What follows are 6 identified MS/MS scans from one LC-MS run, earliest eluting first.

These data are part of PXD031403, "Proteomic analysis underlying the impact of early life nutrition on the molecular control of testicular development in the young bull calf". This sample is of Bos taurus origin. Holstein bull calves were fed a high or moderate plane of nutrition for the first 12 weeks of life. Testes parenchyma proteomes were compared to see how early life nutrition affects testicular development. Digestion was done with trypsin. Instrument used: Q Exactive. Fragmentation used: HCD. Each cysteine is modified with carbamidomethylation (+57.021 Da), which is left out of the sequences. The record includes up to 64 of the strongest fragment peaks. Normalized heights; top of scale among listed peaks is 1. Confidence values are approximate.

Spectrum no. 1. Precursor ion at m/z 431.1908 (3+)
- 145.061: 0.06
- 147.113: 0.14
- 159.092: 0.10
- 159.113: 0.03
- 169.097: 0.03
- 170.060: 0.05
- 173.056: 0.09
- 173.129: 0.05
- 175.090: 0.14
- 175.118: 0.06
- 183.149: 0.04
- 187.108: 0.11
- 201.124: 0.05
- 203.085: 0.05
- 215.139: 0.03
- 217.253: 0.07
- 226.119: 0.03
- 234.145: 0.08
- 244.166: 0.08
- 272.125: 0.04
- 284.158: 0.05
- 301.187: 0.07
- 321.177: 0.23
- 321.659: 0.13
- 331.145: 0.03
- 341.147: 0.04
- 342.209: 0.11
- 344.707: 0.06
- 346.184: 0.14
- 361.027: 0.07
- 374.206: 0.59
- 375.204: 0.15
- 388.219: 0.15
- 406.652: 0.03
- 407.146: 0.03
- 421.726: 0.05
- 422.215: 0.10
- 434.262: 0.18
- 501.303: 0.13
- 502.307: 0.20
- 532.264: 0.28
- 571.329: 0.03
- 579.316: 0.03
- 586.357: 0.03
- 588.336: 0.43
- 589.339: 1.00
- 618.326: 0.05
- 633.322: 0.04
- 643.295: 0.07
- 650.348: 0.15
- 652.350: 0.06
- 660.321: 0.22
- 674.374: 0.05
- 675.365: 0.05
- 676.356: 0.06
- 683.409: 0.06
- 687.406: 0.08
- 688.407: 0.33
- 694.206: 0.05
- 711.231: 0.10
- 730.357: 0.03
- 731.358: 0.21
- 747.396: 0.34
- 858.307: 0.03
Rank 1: NDHDGDGFISSK
Est. probability: 90%
Elemental formula: C53H78N16O22
Calculated mass: 1290.5477 Da
Bonds covered: 5 of 11
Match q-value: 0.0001
Precursor neutral mass: 1290.551 Da
Fragment annotation:
  147.113 y(1)
  234.145 y(2)
  321.177 y(3)
  434.262 y(4)
  694.206 b(7)-NH3
  711.231 b(7)
  858.307 b(8)

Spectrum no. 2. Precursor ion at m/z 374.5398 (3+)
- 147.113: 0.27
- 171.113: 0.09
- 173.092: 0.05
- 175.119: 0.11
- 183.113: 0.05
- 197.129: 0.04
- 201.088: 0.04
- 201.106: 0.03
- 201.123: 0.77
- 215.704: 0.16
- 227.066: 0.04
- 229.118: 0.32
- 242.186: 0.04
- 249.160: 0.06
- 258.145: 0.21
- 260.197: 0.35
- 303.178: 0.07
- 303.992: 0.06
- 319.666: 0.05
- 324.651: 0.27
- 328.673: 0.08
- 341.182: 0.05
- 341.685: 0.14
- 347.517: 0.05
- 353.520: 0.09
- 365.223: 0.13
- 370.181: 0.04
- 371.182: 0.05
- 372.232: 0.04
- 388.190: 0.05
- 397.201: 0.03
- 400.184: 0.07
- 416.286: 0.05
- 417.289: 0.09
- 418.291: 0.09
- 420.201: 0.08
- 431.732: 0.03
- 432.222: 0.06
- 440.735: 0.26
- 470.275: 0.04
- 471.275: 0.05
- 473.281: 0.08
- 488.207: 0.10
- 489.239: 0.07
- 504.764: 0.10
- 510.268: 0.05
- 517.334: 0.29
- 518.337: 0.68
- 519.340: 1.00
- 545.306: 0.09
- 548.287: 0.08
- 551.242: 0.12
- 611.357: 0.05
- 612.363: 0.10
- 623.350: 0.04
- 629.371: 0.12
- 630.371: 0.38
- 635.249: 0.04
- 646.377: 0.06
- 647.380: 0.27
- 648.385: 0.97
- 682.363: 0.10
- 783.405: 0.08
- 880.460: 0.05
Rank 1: IGAPTHLEQR
Est. probability: 90%
Elemental formula: C48H80N16O15
Calculated mass: 1120.5989 Da
Bonds covered: 9 of 9
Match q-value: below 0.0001
Precursor neutral mass: 1120.598 Da
Fragment annotation:
  171.113 b(2)
  175.119 y(1)
  303.178 y(2)
  341.685 y(5)++
  431.732 y(7)-H2O++
  432.222 y(3)
  440.735 y(7)++
  504.764 y(9)++
  545.306 y(4)
  682.363 y(5)
  783.405 y(6)
  880.460 y(7)

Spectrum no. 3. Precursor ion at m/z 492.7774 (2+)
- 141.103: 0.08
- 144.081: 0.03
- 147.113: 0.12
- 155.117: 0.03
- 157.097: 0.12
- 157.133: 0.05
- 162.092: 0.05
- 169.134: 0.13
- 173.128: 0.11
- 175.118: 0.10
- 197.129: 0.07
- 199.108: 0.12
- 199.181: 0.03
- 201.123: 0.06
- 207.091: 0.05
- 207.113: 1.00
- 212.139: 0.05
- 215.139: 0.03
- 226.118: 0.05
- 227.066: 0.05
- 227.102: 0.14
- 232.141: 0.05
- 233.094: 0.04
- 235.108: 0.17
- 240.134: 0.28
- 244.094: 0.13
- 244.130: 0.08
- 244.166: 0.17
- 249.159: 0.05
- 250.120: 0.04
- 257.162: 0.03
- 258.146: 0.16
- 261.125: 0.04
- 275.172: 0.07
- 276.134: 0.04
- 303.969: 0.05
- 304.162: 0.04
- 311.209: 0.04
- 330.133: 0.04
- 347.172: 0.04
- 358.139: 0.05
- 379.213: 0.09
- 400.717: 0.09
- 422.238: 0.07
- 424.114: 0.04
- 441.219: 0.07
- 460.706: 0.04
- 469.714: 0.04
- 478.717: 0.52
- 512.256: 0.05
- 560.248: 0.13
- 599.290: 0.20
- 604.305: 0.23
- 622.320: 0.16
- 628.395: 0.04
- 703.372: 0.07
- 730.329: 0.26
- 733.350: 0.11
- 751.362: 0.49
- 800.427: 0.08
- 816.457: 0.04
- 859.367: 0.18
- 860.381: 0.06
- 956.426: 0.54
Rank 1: ALPVSVADGR
Est. probability: 90%
Elemental formula: C42H73N13O14
Calculated mass: 983.5400 Da
Bonds covered: 6 of 9
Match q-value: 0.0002
Precursor neutral mass: 983.540 Da
Fragment annotation:
  157.133 a(2)
  175.118 y(1)
  232.141 y(2)
  347.172 y(3)
  400.717 y(8)++
  604.305 y(6)
  703.372 y(7)
  800.427 y(8)

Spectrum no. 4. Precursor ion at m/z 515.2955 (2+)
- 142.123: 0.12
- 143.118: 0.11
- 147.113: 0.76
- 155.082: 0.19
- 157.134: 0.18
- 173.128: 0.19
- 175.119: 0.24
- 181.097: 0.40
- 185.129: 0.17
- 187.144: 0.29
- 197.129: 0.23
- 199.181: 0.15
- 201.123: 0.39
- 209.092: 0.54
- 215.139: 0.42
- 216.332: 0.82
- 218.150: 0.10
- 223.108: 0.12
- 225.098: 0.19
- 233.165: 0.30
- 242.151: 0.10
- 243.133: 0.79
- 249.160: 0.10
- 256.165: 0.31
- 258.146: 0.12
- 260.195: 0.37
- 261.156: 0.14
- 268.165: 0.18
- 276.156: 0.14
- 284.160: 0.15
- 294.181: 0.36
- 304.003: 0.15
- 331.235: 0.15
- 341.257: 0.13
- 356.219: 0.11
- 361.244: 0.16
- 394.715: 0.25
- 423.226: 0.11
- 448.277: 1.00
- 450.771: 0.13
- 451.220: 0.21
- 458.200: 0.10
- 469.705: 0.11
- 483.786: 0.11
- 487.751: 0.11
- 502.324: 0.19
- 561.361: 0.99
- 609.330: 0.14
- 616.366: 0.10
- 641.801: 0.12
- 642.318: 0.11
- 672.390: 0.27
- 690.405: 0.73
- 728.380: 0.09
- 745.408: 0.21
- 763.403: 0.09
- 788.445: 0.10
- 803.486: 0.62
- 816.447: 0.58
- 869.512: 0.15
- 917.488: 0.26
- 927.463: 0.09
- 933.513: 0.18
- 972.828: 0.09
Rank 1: EPLEISTLK
Est. probability: 99%
Elemental formula: C46H80N10O16
Calculated mass: 1028.5754 Da
Bonds covered: 8 of 8
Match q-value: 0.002
Precursor neutral mass: 1028.576 Da
Fragment annotation:
  147.113 y(1)
  209.092 b(2)-H2O
  260.195 y(2)
  356.219 int LEI
  361.244 y(3)
  448.277 y(4)
  450.771 y(8)++
  451.220 b(4)-H2O
  561.361 y(5)
  672.390 y(6)-H2O
  690.405 y(6)
  803.486 y(7)
Probable co-eluting peptide: LTAEELLNK, 2+, precursor 515.79. Ions: b(2) 215.139, y(2) 261.156, y(5) 616.366, y(6) 745.408, y(7) 816.447, y(8) 917.488

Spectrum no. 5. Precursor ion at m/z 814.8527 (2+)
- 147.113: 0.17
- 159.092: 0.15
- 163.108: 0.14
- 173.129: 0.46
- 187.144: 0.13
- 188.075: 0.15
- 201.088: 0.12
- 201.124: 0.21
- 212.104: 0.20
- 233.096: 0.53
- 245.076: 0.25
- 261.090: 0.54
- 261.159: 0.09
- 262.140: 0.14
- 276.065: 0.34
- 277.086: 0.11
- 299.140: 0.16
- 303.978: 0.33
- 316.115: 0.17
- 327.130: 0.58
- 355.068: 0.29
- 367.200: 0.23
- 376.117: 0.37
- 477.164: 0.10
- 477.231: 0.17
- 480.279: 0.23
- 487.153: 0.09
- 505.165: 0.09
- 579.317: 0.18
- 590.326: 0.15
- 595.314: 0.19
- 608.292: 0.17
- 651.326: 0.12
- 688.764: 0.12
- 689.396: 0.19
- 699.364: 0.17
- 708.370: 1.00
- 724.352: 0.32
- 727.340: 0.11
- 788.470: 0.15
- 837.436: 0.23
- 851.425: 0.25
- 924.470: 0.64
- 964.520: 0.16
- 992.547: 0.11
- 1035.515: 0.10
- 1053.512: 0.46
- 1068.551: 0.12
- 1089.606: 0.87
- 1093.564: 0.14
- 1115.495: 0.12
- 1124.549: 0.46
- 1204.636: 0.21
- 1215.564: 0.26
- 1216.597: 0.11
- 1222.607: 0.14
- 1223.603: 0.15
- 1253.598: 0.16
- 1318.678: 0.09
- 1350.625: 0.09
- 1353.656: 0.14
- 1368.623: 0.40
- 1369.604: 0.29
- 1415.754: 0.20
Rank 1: DCMEEINLFSENK
Est. probability: 90%
Elemental formula: C67H105N17O26S2
Calculated mass: 1627.6858 Da
Bonds covered: 8 of 12
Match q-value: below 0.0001
Precursor neutral mass: 1627.691 Da
Fragment annotation:
  147.113 y(1)
  261.159 y(2)
  276.065 b(2)
  477.231 y(4)
  851.425 y(7)
  964.520 y(8)
  1093.564 y(9)
  1222.607 y(10)
  1223.603 y(10) M+1
  1353.656 y(11)

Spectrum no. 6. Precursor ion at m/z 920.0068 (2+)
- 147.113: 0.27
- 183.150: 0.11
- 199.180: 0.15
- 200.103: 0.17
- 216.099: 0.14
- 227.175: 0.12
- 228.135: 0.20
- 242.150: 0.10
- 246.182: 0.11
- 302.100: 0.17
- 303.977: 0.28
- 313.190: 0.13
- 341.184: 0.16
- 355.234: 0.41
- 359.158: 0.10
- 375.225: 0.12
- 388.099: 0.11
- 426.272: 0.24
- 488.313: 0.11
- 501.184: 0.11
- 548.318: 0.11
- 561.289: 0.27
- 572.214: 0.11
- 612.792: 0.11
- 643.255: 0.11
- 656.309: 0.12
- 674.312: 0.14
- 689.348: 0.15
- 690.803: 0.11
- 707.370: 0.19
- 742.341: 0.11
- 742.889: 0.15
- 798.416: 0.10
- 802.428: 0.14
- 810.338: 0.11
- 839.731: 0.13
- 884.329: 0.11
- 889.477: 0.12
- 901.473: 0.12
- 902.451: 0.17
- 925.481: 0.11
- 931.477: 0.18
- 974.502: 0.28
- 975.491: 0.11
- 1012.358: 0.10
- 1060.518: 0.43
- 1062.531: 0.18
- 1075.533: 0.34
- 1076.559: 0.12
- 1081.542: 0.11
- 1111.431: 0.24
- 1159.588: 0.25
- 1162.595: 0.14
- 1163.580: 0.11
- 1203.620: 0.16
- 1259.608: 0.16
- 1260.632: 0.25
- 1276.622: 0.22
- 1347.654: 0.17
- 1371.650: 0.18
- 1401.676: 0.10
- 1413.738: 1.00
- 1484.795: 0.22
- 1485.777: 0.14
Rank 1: LLQAPLQGELSEQVWK
Est. probability: 90%
Elemental formula: C84H135N21O25
Calculated mass: 1837.9938 Da
Bonds covered: 7 of 15
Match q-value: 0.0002
Precursor neutral mass: 1837.999 Da
Fragment annotation:
  147.113 y(1)
  199.180 a(2)
  227.175 b(2)
  313.190 int LQA
  355.234 b(3)
  426.272 b(4)
  707.370 y(12)++
  742.889 y(13)++
  798.416 y(14)-NH3++
  889.477 y(7)
  1075.533 y(9)
  1203.620 y(10)
  1413.738 y(12)
  1484.795 y(13)